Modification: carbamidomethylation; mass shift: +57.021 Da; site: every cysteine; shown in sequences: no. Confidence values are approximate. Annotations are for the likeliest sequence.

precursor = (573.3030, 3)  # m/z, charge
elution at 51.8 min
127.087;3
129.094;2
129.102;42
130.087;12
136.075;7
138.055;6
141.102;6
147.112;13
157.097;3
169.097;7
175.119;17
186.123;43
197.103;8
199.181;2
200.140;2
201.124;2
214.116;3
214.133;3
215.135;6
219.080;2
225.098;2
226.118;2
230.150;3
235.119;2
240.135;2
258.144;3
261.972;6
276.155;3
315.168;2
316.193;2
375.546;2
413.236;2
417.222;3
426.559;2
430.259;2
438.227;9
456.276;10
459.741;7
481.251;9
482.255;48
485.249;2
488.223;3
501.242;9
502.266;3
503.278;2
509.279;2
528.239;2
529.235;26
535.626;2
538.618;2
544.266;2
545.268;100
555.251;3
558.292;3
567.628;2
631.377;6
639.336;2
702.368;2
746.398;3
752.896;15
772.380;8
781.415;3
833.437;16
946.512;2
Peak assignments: 147.112 -> y1, 276.155 -> y2, 503.278 -> y4, 631.377 -> y5, 316.193 -> y5^2, 746.398 -> y6, 833.437 -> y7, 417.222 -> y7^2, 946.512 -> y8, 509.279 -> y9^2, 702.368 -> y12^2, 752.896 -> y13^2, 502.266 -> y13^3, 214.116 -> b2, 315.168 -> b3, 772.380 -> b7, 544.266 -> b10^2, 129.102 -> y1-18, 130.087 -> y1-17, 258.144 -> y2-18, 186.123 -> a2, 567.628 -> parent-17^3
Putative peptide: NVTKEEAISDKNIEK (prob. 99%)
Modifications: none | Theoretical neutral mass: 1716.8894 Da | Mass error: -1.3 ppm | Protein: Adenylate kinase 7 (TRIADDRAFT_52831, B3RKN2) | Position in protein: 282-296 | Observed mass: 1716.887 Da | Stretches of unproven order: N1-V2, K4-E6, N12-I13

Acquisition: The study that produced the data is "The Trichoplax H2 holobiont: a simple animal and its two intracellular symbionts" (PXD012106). Sample organism: Trichoplax sp. H2. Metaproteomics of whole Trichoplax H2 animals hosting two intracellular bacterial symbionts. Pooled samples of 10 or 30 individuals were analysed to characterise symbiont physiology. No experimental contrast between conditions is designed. Conditions of this sample: material: whole animals. The protease used was trypsin. Spectra were acquired by HCD fragmentation; the instrument was Q Exactive.